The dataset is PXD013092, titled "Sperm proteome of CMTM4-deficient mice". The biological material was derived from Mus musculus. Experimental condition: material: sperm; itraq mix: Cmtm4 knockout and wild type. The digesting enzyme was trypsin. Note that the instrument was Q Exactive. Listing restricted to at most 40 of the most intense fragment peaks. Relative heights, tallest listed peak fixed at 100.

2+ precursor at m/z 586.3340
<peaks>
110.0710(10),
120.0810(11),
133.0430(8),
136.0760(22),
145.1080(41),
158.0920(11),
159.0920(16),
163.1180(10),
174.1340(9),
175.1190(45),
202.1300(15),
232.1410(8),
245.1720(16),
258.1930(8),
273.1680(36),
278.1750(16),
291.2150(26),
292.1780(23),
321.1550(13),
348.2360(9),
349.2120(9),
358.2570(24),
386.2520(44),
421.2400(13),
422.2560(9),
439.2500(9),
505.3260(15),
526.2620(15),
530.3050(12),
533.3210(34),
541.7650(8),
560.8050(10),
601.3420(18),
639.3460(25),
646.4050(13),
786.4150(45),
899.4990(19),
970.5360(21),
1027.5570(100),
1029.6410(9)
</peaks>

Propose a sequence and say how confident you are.
[iTRAQ4plex]-GALFLTSYR, probability 99%

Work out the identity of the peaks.
immonium F 120.08; immonium Y 136.08; tag ion 145.11; y1-NH3 158.09; a1 174.13; y1 175.12; b1 202.13; a2 245.17; b2 273.17; y2-NH3 321.16; a3 358.26; b3 386.25; a4 505.33; y4 526.26; b4 533.32; y5 639.35; b5 646.41; y6 786.42; y7 899.50; y8 970.54

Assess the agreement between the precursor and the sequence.
Taking 586.3332 as the calculated m/z, the error equals +1.3 ppm.